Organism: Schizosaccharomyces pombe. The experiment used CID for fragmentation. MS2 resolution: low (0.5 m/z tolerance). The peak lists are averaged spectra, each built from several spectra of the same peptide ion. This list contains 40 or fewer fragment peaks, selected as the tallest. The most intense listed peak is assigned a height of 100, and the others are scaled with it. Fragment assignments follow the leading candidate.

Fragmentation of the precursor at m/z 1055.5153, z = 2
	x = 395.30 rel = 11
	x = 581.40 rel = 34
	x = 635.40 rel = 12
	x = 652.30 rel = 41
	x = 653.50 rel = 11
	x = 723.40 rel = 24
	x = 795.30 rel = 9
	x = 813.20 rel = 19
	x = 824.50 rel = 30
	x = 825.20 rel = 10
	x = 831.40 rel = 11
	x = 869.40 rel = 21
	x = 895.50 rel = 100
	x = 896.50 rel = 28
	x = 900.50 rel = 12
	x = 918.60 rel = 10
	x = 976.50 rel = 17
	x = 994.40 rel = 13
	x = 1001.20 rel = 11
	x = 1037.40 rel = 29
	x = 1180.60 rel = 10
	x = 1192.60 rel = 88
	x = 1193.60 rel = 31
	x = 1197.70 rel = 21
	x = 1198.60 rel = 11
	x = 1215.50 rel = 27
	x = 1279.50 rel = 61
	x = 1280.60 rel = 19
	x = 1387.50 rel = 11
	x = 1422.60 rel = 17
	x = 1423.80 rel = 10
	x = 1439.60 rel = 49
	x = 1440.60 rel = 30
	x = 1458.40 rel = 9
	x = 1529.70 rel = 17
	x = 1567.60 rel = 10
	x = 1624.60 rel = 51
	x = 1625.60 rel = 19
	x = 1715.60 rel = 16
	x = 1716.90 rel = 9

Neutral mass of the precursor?
2109.016 Da. Working: subtract the proton mass 1.00728 from the m/z, then multiply by 2.

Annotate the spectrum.
395.30: y3, 581.40: y5, 652.30: y6, 723.40: y7, 813.20: b8-H2O or y16^2, 824.50: y8, 831.40: b8, 869.40: y17^2, 895.50: y9, 896.50: y9+i, 900.50: b9-H2O, 918.60: b9, 976.50: y19^2 or y10-H2O, 994.40: y10, 1192.60: y12, 1193.60: y12+i, 1197.70: b12-H2O, 1215.50: b12, 1279.50: y13, 1280.60: y13+i, 1387.50: b14, 1422.60: y14-NH3, 1439.60: y14, 1440.60: y14+i, 1529.70: b16, 1567.60: y15, 1624.60: y16, 1625.60: y16+i, 1715.60: b18

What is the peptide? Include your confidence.
ASTILGQC[Carbamidomethyl]SPTVATAAGEYGR
Estimated confidence: 0.99

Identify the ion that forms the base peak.
m/z 895.50 is due to y9, that is, the last 9 residues (ATAAGEYGR), charge 1+.

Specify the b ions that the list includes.
b8, b9, b12, b14, b16 and b18.

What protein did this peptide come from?
Decaprenyl-diphosphate synthase subunit 1 (dps1, O43091), residues 240 to 260.

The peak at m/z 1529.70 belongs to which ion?
m/z 1529.70 is labelled b16, which refers to the first 16 residues (ASTILGQCSPTVATAA), charge 1+.